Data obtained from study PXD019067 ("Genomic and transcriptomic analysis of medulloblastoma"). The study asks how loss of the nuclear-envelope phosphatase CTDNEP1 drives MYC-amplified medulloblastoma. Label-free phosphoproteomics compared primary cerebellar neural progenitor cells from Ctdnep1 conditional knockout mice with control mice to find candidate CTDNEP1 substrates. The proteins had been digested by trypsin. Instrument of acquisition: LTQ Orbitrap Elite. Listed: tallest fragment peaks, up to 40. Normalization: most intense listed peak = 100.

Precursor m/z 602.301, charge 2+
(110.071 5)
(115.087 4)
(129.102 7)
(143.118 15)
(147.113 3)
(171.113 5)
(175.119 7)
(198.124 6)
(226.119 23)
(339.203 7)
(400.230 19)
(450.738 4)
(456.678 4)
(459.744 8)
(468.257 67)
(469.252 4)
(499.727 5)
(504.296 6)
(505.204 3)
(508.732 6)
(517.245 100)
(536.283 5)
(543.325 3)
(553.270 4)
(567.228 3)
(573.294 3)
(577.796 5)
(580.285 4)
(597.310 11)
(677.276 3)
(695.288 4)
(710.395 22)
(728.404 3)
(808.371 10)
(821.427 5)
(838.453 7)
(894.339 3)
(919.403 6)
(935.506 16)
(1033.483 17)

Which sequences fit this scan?
* AVPQLQS[Phospho]PQR	0.99

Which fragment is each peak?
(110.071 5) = unassigned
(115.087 4) = unassigned
(129.102 7) = unassigned
(143.118 15) = a2
(147.113 3) = unassigned
(171.113 5) = b2
(175.119 7) = y1
(198.124 6) = int PQ-CO
(226.119 23) = int PQ
(339.203 7) = int PQL
(400.230 19) = y3
(450.738 4) = unassigned
(456.678 4) = unassigned
(459.744 8) = unassigned
(468.257 67) = y8-H3PO4(2+)
(469.252 4) = y4-H3PO4
(499.727 5) = unassigned
(504.296 6) = unassigned
(505.204 3) = unassigned
(508.732 6) = y8-NH3(2+)
(517.245 100) = y8(2+)
(536.283 5) = unassigned
(543.325 3) = unassigned
(553.270 4) = unassigned
(567.228 3) = y4
(573.294 3) = unassigned
(577.796 5) = unassigned
(580.285 4) = unassigned
(597.310 11) = y5-H3PO4
(677.276 3) = y5-H2O
(695.288 4) = y5
(710.395 22) = y6-H3PO4
(728.404 3) = unassigned
(808.371 10) = y6
(821.427 5) = unassigned
(838.453 7) = y7-H3PO4
(894.339 3) = unassigned
(919.403 6) = y7-NH3
(935.506 16) = y8-H3PO4
(1033.483 17) = y8

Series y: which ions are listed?
y1, y3, y4, y5, y6 and y8.

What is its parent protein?
Disintegrin and metalloproteinase domain-containing protein 12 (Adam12, Q61824), residues 804 to 813.